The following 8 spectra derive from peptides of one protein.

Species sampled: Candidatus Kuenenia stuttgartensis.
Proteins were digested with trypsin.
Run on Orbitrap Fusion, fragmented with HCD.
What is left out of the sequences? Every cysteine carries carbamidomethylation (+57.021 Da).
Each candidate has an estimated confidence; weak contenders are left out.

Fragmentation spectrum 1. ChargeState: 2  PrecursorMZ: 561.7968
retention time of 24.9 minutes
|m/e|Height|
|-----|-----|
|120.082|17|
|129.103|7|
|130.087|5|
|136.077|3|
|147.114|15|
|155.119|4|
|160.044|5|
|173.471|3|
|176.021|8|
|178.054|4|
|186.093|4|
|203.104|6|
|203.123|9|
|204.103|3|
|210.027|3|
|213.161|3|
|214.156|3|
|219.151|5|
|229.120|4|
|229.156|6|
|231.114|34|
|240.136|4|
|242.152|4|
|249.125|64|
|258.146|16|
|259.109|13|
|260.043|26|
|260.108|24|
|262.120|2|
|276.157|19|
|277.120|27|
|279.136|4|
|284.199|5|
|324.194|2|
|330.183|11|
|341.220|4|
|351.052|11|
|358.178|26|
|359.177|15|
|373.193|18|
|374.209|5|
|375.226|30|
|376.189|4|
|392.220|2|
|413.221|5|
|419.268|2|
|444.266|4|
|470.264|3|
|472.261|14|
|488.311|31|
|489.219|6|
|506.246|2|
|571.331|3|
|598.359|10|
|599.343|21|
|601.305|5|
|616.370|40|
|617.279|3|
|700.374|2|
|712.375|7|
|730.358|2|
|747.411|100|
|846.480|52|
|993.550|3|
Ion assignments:
| m/z | ion |
|---|---|
| 120.08 | F immonium |
| 129.10 | y1-H2O |
| 130.09 | y1-NH3 |
| 147.11 | y1 |
| 213.16 | int(IV) |
| 214.16 | int(QI-CO) |
| 229.12 | int(VE) |
| 242.15 | int(QI) |
| 249.13 | a2 |
| 258.15 | y2-H2O |
| 259.11 | b2-H2O |
| 260.11 | int(MQ) |
| 276.16 | y2 |
| 277.12 | b2 |
| 341.22 | int(QIV) |
| 358.18 | b3-H2O |
| 359.18 | int(VMQ) |
| 373.19 | int(MQI) |
| 374.21 | y6 2+ |
| 375.23 | y3 |
| 376.19 | b3 |
| 470.26 | int(QIVE) |
| 472.26 | int(VMQI) |
| 488.31 | y4 |
| 489.22 | b4-H2O |
| 506.25 | int(FVMQ) |
| 598.36 | y5-H2O |
| 599.34 | y5-NH3 |
| 616.37 | y5 |
| 617.28 | b5-H2O |
| 730.36 | b6-H2O |
| 747.41 | y6 |
| 846.48 | y7 |
| 993.55 | y8 |
Proposed peptide: EFVMQIVEK, 0.99

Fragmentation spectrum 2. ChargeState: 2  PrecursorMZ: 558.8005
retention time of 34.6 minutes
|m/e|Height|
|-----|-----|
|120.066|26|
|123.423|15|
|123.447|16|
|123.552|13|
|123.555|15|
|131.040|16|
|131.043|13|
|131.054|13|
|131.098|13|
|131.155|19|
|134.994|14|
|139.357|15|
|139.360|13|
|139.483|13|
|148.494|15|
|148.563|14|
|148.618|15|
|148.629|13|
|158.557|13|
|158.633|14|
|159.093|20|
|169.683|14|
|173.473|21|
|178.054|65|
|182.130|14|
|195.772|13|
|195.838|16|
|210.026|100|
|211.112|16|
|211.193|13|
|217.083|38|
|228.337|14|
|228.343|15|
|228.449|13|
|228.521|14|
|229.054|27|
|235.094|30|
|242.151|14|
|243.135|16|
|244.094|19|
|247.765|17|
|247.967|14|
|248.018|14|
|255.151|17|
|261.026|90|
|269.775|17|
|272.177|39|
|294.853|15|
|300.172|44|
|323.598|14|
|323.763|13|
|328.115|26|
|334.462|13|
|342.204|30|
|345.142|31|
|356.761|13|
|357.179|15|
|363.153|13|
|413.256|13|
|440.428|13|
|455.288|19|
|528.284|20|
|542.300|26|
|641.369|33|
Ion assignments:
| m/z | ion |
|---|---|
| 120.07 | y1 |
| 159.09 | W immonium |
| 217.08 | y2-H2O |
| 235.09 | y2 |
| 272.18 | a2 |
| 300.17 | b2 |
| 342.20 | int(IEV) |
| 345.14 | y3-H2O |
| 357.18 | int(IQD) |
| 363.15 | y3 |
| 413.26 | b3 |
| 455.29 | int(LIEV) |
| 542.30 | b4 |
| 641.37 | b5 |
Proposed peptide: WLIEVIQDT, 0.99

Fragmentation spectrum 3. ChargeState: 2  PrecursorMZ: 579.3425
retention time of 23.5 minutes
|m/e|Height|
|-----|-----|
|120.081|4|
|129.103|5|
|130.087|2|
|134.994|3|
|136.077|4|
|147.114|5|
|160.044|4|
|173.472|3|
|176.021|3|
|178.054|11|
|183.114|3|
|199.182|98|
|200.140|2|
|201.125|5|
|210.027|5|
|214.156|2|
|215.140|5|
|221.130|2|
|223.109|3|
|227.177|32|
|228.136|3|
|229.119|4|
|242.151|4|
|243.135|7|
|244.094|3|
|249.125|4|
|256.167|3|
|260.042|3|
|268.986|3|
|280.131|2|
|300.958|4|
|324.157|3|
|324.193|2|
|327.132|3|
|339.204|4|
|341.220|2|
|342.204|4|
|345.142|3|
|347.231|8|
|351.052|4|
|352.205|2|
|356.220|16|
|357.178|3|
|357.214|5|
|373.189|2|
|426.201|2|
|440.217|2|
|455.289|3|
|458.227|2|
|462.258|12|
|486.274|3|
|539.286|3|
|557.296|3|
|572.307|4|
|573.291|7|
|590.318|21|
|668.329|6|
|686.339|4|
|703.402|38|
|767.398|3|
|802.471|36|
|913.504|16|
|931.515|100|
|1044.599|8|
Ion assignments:
| m/z | ion |
|---|---|
| 129.10 | y1-H2O |
| 130.09 | y1-NH3 |
| 147.11 | y1 |
| 183.11 | int(TV-H2O) |
| 199.18 | a2 |
| 201.13 | int(TV) |
| 214.16 | int(IQ-CO) |
| 215.14 | int(IE-CO) |
| 227.18 | b2 |
| 229.12 | int(EV) |
| 242.15 | int(IQ) |
| 243.14 | int(IE) |
| 244.09 | int(QD) |
| 324.19 | int(IEV-H2O) |
| 327.13 | int(QDT-H2O) |
| 341.22 | int(VIQ) |
| 342.20 | int(IEV) |
| 345.14 | int(QDT) |
| 347.23 | y3 |
| 352.21 | y6 2+ |
| 356.22 | b3 |
| 357.18 | int(IQD) |
| 455.29 | b4 |
| 458.23 | int(IQDT) |
| 462.26 | y4 |
| 572.31 | y5-H2O |
| 573.29 | y5-NH3 |
| 590.32 | y5 |
| 703.40 | y6 |
| 802.47 | y7 |
| 913.50 | y8-H2O |
| 931.52 | y8 |
| 1044.60 | y9 |
Proposed peptide: LIEVIQDTVK, 0.99

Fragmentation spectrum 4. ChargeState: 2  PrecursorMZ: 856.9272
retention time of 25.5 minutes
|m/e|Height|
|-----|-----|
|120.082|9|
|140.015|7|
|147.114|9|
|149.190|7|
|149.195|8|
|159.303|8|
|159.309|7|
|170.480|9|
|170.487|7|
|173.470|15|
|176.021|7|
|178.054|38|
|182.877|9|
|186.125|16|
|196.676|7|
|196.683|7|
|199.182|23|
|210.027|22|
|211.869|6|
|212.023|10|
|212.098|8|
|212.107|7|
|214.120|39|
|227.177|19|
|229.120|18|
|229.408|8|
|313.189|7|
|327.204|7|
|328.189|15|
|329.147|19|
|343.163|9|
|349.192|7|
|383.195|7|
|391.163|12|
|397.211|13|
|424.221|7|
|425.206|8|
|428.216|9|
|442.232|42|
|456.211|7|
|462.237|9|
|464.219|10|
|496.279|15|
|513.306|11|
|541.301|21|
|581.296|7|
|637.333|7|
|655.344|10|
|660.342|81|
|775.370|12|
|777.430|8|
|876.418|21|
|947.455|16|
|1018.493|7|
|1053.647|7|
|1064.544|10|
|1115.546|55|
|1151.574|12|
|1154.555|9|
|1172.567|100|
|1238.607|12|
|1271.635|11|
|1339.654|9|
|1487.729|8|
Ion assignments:
| m/z | ion |
|---|---|
| 147.11 | y1 |
| 186.13 | int(VN-CO) |
| 214.12 | int(VN) |
| 229.12 | b2 |
| 313.19 | int(VNV) |
| 328.19 | b3 |
| 329.15 | int(DVN) |
| 349.19 | y3 |
| 383.20 | int(PVDA) |
| 424.22 | b4-H2O |
| 425.21 | b4-NH3 |
| 428.22 | int(DVNV) |
| 442.23 | b4 |
| 456.21 | int(PAATD) |
| 464.22 | y4 |
| 513.31 | a5 |
| 541.30 | b5 |
| 581.30 | b6-NH3 |
| 660.34 | y6 |
| 775.37 | y7 |
| 876.42 | y8 |
| 947.46 | y9 |
| 1018.49 | y10 |
| 1115.55 | y11 |
| 1154.56 | y12-H2O |
| 1172.57 | y12 |
| 1271.64 | y13 |
Proposed peptide: LDVNVGPAATDPVDAMK, 0.99

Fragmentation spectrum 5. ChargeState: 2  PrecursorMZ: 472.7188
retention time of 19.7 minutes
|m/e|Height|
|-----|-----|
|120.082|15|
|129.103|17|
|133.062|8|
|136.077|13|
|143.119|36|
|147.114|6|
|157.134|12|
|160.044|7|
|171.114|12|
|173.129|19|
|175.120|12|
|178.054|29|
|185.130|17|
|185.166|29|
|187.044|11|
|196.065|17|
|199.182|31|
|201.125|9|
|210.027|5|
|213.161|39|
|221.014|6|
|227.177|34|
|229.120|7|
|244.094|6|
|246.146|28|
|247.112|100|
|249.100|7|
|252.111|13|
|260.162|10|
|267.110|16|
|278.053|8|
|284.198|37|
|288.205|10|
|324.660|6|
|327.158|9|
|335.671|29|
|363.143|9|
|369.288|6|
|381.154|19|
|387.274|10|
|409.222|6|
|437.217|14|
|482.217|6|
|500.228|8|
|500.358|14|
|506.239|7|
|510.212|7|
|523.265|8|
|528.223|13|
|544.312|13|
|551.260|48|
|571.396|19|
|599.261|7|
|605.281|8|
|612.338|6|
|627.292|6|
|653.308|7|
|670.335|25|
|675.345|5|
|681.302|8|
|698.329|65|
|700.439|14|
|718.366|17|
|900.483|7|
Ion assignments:
| m/z | ion |
|---|---|
| 120.08 | F immonium |
| 143.12 | a2 |
| 171.11 | b2 |
| 247.11 | y2 |
| 363.14 | int(EHN-H2O) |
| 381.15 | int(EHN) |
| 409.22 | a4 |
| 437.22 | b4 |
| 523.27 | a5 |
| 528.22 | int(EHNF) |
| 551.26 | b5 |
| 670.34 | a6 |
| 681.30 | b6-NH3 |
| 698.33 | b6 |
Proposed peptide: AVEHNFPM, 0.95

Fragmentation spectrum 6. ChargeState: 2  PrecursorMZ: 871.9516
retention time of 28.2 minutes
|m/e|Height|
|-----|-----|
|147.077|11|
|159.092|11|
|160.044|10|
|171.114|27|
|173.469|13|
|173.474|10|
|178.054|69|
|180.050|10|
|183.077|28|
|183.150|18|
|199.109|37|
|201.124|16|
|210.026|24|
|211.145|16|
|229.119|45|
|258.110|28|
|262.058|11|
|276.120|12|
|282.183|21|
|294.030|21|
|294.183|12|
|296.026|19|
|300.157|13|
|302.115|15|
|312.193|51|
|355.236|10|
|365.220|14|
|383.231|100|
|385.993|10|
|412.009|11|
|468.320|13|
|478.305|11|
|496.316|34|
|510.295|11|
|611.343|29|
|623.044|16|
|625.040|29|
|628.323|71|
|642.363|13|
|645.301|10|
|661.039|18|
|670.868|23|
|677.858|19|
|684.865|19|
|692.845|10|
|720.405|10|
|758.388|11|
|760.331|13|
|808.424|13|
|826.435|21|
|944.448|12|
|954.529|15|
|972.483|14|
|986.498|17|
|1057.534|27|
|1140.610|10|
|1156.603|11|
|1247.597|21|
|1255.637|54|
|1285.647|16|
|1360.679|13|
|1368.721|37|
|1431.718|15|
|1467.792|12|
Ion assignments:
| m/z | ion |
|---|---|
| 147.08 | y2 |
| 159.09 | W immonium |
| 171.11 | a2 |
| 183.15 | int(PI-CO) |
| 199.11 | b2 |
| 201.12 | int(ID-CO) |
| 211.15 | int(PI) |
| 229.12 | int(ID) |
| 258.11 | y3-H2O |
| 276.12 | y3 |
| 282.18 | int(PIA) |
| 294.18 | b3-H2O |
| 300.16 | int(AID) |
| 302.12 | int(WD) |
| 312.19 | b3 |
| 355.24 | a4 |
| 365.22 | b4-H2O |
| 383.23 | b4 |
| 468.32 | a5 |
| 478.31 | b5-H2O |
| 496.32 | b5 |
| 510.30 | int(PIAID) |
| 611.34 | b6 |
| 628.32 | b11 2+ |
| 684.87 | b12 2+ |
| 808.42 | b8-H2O |
| 826.44 | b8 |
| 954.53 | b9 |
| 1140.61 | b10 |
| 1247.60 | y11 |
| 1255.64 | b11 |
| 1360.68 | y12 |
| 1368.72 | b12 |
| 1431.72 | y13 |
| 1467.79 | b13 |
Proposed peptide: TPIAIDSQKWDIVEAG, 0.99

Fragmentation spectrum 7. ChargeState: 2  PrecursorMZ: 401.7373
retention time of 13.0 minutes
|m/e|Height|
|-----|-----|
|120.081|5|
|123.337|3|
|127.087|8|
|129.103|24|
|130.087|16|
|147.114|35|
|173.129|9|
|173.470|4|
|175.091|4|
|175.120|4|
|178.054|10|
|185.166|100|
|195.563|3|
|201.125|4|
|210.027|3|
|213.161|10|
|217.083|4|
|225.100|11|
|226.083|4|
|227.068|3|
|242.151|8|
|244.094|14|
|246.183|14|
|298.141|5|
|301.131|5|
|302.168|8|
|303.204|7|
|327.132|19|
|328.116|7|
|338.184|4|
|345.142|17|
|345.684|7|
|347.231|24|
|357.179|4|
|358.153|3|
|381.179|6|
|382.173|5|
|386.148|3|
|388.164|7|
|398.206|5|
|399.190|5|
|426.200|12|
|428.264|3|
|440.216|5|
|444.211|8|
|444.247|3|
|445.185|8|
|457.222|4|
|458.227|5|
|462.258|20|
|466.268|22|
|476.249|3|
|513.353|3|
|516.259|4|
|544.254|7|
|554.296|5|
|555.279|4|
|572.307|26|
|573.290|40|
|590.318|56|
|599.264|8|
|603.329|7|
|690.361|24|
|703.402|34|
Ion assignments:
| m/z | ion |
|---|---|
| 129.10 | y1-H2O |
| 130.09 | y1-NH3 |
| 147.11 | y1 |
| 173.13 | int(TV-CO) |
| 185.17 | a2 |
| 201.13 | int(TV) |
| 213.16 | b2 |
| 217.08 | int(DT) |
| 242.15 | int(IQ) |
| 244.09 | int(QD) |
| 246.18 | y2 |
| 327.13 | int(QDT-H2O) |
| 345.14 | int(QDT) |
| 347.23 | y3 |
| 357.18 | int(IQD) |
| 444.21 | int(QDTV) |
| 444.25 | y4-H2O |
| 458.23 | int(IQDT) |
| 462.26 | y4 |
| 572.31 | y5-H2O |
| 573.29 | y5-NH3 |
| 590.32 | y5 |
| 703.40 | y6 |
Proposed peptide: VIQDTVK, 0.99

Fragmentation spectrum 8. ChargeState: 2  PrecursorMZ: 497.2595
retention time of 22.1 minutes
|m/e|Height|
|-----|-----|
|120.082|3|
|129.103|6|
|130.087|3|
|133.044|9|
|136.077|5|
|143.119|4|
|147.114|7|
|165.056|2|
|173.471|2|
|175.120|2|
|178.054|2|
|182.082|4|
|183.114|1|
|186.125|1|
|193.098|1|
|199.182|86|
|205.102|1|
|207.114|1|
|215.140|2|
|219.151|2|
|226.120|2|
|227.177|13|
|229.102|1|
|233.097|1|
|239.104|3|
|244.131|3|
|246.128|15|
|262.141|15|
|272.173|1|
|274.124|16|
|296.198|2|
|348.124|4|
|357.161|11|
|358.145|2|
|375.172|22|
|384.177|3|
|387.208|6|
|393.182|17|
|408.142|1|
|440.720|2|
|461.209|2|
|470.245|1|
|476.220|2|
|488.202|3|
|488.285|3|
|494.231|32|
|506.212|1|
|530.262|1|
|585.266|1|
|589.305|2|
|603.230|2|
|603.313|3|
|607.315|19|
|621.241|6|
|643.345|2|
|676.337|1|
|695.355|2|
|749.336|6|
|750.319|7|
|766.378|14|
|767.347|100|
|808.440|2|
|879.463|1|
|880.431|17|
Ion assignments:
| m/z | ion |
|---|---|
| 129.10 | y1-H2O |
| 130.09 | y1-NH3 |
| 133.04 | C(cam) immonium |
| 147.11 | y1 |
| 199.18 | a2 |
| 205.10 | int(TM-CO) |
| 215.14 | int(LT) |
| 227.18 | b2 |
| 233.10 | int(TM) |
| 239.10 | y4-NH3 2+ |
| 244.13 | y2-H2O |
| 246.13 | int(IC-CO) |
| 262.14 | y2 |
| 274.12 | int(IC) |
| 348.12 | int(TMD) |
| 375.17 | y3-H2O |
| 384.18 | y6 2+ |
| 387.21 | b3 |
| 393.18 | y3 |
| 440.72 | y7 2+ |
| 461.21 | int(LTMD) |
| 476.22 | y4-H2O |
| 494.23 | y4 |
| 506.21 | int(CLTM) |
| 589.31 | y5-H2O |
| 607.32 | y5 |
| 749.34 | y6-H2O |
| 750.32 | y6-NH3 |
| 767.35 | y6 |
| 880.43 | y7 |
Proposed peptide: LICLTMDK, 0.99

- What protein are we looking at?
  5-methyltetrahydrofolate:corrinoid/iron-sulfur protein co-methyltransferase (acsE, Q1PYX7, Kuenenia stuttgartiensis).

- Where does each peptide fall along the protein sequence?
  LDVNVGPAATDPVDAMK (42-58), WLIEVIQDT (59-67), LIEVIQDTVK (60-69), VIQDTVK (63-69), TPIAIDSQKWDIVEAG (70-85), LICLTMDK (119-126), EFVMQIVEK (138-146), AVEHNFPM (147-154).

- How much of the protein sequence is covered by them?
  The peptides include 69 of the 261 residues of the protein (26%).